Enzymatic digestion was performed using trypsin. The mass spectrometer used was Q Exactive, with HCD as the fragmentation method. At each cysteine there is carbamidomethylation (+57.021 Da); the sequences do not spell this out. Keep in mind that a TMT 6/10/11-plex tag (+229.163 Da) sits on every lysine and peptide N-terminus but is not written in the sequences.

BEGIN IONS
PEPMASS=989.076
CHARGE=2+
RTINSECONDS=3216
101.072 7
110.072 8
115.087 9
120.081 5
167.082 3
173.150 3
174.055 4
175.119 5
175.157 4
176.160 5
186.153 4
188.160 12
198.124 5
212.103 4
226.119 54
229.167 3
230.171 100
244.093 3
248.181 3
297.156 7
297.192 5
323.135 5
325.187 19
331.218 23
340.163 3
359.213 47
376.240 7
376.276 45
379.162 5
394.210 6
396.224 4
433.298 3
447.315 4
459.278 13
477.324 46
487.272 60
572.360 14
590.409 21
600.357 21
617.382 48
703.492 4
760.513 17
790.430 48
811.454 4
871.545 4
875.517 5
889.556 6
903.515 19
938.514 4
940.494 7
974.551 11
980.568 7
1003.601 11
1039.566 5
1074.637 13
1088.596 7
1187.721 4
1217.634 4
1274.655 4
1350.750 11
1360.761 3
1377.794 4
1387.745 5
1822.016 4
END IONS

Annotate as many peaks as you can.
ion	m/z
y1	376.276
y2	477.324
y3	590.409
y4	703.492
y5	760.513
y6	889.556
y7	1003.601
y8	1074.637
y9	1187.721
y10	1377.794
b1	359.213
b2	487.272
b3	600.357
b4	790.430
b5	903.515
b6	974.551
b7	1088.596
b8	1217.634
b9	1274.655
b10	1387.745
y6-H2O	871.545
y10-NH3	1360.761
a1	331.218
a2	459.278
a3	572.360
a5	875.517
precursor-NH3^2	980.568
int(NE)	244.093
Q immonium	101.072
whole tag	230.171

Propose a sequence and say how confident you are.
#1 EQLW[Trp->Kynurenin]LANEGLITK (0.90)

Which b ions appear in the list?
b1, b2, b3, b4, b5, b6, b7, b8, b9 and b10.

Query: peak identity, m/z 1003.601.
m/z 1003.601 is y7: the last 7 residues (NEGLITK), charge 1+.

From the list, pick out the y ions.
y1, y2, y3, y4, y5, y6, y7, y8, y9 and y10.

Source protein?
Ras GTPase-activating-like protein IQGAP1 (Iqgap1, Q9JKF1), residues 739 to 751.